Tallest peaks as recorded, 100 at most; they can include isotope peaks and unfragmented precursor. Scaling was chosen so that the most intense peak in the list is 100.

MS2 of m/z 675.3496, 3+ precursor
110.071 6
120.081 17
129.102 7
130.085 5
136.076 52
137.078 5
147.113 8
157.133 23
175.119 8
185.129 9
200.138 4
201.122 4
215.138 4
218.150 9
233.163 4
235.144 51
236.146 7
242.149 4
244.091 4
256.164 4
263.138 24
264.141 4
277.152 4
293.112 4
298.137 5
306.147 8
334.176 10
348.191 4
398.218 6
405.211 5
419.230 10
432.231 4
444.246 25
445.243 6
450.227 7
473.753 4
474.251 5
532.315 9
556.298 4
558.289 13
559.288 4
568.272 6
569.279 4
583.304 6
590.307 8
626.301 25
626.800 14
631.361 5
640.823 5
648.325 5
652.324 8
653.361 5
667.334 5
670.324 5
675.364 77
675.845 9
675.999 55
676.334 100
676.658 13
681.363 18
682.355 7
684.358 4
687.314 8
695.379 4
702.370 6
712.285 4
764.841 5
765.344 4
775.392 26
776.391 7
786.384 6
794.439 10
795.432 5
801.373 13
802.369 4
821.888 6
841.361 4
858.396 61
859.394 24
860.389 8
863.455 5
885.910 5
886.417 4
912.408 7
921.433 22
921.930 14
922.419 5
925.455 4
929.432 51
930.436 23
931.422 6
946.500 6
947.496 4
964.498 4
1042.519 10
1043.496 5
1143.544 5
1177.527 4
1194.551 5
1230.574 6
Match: YVAAYLLSTLAGNENPEAK, 99%
Chemical formula: C91H142N22O30 | Calculated mass: 2023.0262 Da | Mass error: +0.4 ppm | Share of listed intensity explained: 47% | Bonds covered: 14 of 18 | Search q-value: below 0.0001 | Measured neutral mass: 2023.027 Da | Residues whose order the peaks leave open: Y1-V2, S8-T9, N13-E14, P16-E17
Peak assignments:
| m/z | ion |
|---|---|
| 147.11 | y1 |
| 218.15 | y2 |
| 444.25 | y4 |
| 558.29 | y5 |
| 801.37 | y7 |
| 858.40 | y8 |
| 929.43 | y9 |
| 1042.52 | y10 |
| 263.14 | b2 |
| 334.18 | b3 |
| 405.21 | b4 |
| 568.27 | b5 |
| 681.36 | b6 |
| 794.44 | b7 |
| 129.10 | y1-18 |
| 130.09 | y1-17 |
| 200.14 | y2-18 |
| 201.12 | y2-17 |
| 841.36 | y8-17 |
| 912.41 | y9-17 |
| 863.46 | b8-18 |
| 964.50 | b9-18 |
| 235.14 | a2 |
| 653.36 | a6 |
| 157.13 | internal-LA-28 |
| 185.13 | internal-LA |
| 215.14 | internal-TL |
| 242.15 | internal-VAA |
| 244.09 | internal-NE |
| 277.15 | internal-YL |
| 298.14 | internal-PEA |
| 306.15 | internal-AAY |
| 348.19 | internal-AYL |
| 419.23 | internal-AAYL |
| 136.08 | immonium Y |
| 137.08 | immonium Y M+1 |
| 236.15 | a2 M+1 |
| 264.14 | b2 M+1 |
| 559.29 | y5 M+1 |
| 569.28 | b5 M+1 |
| 859.39 | y8 M+1 |
| 930.44 | y9 M+1 |

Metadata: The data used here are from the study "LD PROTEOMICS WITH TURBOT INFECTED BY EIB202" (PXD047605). This one is from Scophthalmus maximus. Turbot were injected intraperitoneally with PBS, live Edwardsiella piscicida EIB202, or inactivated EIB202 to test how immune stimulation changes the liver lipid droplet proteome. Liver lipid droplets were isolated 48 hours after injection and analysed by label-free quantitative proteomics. Sample conditions: material: liver lipid droplets; time: 48 hours post-injection; treatment: PBS injection (control). For digestion, trypsin was used. The fragmentation method was HCD, and the measurements were made on Q Exactive HF.